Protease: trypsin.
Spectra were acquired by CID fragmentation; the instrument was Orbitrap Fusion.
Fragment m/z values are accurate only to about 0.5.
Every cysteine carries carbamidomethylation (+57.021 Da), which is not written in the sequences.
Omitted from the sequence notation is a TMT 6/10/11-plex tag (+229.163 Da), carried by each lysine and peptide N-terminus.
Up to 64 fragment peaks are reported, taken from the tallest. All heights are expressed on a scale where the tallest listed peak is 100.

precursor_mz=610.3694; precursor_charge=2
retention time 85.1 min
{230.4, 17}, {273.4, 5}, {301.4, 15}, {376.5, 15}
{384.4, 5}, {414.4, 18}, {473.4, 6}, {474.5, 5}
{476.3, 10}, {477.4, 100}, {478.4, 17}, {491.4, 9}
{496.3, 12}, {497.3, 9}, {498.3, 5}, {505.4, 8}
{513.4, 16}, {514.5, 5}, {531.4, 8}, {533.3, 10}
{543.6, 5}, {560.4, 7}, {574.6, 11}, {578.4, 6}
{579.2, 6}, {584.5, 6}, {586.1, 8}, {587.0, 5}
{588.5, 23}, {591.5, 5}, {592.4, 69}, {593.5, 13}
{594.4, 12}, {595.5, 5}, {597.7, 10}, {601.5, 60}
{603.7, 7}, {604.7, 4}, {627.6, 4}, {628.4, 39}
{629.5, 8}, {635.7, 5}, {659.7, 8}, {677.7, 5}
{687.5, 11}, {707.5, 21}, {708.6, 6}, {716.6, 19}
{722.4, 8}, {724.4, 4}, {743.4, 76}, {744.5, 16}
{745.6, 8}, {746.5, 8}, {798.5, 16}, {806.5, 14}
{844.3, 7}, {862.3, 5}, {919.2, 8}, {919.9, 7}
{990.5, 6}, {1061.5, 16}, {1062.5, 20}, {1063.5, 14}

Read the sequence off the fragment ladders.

The neutral mass is 1218.724 Da for the 2+ precursor at m/z 610.3694.

y-ion series, C-terminus onward, starting at 19.018 (water plus a proton):
y1 376.5: +357.5 = K(+229.16)
y2 477.4: +100.9 = T
y3 592.4: +115.0 = D
y4 707.5: +115.1 = D
y5 806.5: +99.0 = V
Subtract the last y ion from the whole peptide (MH+): 413.2 = perhaps A + L/I, or P + S, after taking off the terminal +229.16 (order unknown)

b series read N-terminus first; origin at a proton (1.007):
b2 414.4: +413.4 = perhaps A + L/I, or P + S, after taking off the terminal +229.16 (order unknown)
b3 513.4: +99.0 = V
b4 628.4: +115.0 = D
b5 743.4: +115.0 = D
What remains between the final b ion and the whole peptide (MH+, less water)? 458.3 = perhaps K(+229.16) + T (order unknown)

Putting the steps together: [413.4]VDDTK. This is not a full sequence.

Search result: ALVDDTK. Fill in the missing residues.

(tmt)-AL accounts for the 413.4 gap (calc. 413.284).
Calculated mass 1218.723 Da; observed 1218.724 Da.

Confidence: very strong, 99%
Ions assigned:
| m/z | ion |
|---|---|
| 273.4 | a1 |
| 376.5 | y1 |
| 414.4 | b2 |
| 477.4 | y2 |
| 478.4 | y2 isotope |
| 513.4 | b3 |
| 514.5 | b3 isotope |
| 592.4 | y3 |
| 593.5 | y3 isotope |
| 601.5 | prec-H2O++ |
| 628.4 | b4 |
| 629.5 | b4 isotope |
| 707.5 | y4 |
| 708.6 | y4 isotope |
| 743.4 | b5 |
| 744.5 | b5 isotope |
| 806.5 | y5 |